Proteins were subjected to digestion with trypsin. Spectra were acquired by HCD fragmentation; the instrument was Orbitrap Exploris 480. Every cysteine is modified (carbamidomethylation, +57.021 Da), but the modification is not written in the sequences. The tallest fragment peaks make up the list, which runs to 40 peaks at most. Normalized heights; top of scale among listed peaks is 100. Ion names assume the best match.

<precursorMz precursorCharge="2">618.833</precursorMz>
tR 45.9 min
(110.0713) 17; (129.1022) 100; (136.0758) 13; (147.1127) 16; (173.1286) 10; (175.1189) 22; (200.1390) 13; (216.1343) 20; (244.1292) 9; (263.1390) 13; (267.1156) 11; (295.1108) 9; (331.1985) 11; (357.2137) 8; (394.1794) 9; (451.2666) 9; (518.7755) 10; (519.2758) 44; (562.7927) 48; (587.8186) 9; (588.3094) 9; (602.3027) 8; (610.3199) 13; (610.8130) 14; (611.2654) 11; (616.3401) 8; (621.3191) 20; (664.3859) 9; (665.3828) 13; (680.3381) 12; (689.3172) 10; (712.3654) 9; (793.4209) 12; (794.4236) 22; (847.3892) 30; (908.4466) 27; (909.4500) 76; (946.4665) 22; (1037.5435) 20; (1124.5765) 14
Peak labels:
908.4466: y7
175.1189: y1
610.3199: parent-NH3++
136.0758: immonium Y
793.4209: y6
173.1286: a2
518.7755: y8++
451.2666: y3
Proposed sequence: LSKDENVYLR [good]
PTMs: none | Elemental formula: C54H89N15O18 | Theoretical neutral mass: 1235.6510 Da | Matched intensity: 15% | Bonds covered: 5 of 9 | Protein match: DNA-binding protein HU (DW712_02110, A0A139LSN2) | Protein positions: 36-45 | Taxon: Bacteroides intestinalis | Specificity: one end was not made by the enzyme